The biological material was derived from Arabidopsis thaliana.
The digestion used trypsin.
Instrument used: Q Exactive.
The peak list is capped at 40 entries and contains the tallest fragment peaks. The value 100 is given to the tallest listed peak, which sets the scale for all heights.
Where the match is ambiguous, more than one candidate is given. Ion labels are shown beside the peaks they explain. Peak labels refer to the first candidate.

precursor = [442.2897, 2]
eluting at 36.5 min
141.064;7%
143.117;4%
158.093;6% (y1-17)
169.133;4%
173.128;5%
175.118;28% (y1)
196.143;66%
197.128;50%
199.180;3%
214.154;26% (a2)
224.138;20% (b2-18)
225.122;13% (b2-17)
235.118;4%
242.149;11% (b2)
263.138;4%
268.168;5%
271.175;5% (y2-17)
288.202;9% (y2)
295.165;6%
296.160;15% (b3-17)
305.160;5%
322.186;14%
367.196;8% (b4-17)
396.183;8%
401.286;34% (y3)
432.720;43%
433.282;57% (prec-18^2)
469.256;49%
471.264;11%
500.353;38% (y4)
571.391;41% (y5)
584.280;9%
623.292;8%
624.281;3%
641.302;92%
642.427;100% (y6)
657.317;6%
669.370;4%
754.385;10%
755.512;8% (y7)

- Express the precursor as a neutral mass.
  First m/z − 1.00728, then × 2: 882.565 Da.

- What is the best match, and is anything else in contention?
  * QLAAVLLR (secure, 99%)